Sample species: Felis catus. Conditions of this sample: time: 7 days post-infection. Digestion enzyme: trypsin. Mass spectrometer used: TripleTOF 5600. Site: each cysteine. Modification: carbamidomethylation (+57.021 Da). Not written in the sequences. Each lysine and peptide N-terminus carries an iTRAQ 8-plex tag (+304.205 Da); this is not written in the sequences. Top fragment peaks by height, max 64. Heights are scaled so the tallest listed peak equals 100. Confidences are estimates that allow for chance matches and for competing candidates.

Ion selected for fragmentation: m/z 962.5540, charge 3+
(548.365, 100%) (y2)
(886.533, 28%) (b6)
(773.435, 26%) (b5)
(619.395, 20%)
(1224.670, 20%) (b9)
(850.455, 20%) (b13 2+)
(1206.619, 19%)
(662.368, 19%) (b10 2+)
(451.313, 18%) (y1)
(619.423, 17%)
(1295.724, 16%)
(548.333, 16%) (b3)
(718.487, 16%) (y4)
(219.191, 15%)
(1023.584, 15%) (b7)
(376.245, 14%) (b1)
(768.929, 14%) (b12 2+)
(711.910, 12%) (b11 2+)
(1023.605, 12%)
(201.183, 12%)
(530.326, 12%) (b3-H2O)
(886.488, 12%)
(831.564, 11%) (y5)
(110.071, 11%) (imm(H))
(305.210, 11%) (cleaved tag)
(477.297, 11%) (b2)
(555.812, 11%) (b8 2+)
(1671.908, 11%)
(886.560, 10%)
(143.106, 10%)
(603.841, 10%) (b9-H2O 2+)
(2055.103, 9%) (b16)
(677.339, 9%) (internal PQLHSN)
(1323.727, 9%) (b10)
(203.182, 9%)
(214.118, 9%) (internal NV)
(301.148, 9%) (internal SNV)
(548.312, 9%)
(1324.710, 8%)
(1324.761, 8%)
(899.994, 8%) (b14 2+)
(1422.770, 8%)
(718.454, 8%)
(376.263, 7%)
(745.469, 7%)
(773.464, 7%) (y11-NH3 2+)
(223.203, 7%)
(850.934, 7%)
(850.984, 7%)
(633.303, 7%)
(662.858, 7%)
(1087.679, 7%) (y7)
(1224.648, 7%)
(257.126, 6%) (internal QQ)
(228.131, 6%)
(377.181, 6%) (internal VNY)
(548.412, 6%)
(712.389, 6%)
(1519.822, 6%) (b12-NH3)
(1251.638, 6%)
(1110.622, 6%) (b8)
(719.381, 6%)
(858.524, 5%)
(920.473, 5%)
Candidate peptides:
1. ATAPQLHSNVVNYVQQIVAPK (confident)
Modified residues: only the fixed ones; Calculated mass: 2884.6384 Da; Share of listed intensity explained: 62%; Bonds covered: 17 of 20; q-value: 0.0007; Source protein: Peptidase M1 leukotriene A4 hydrolase/aminopeptidase C-terminal domain-containing protein (RNPEP, A0ABI7YND1); Location: 628-648; Organism: Felis catus; Neutral mass: 2884.640 Da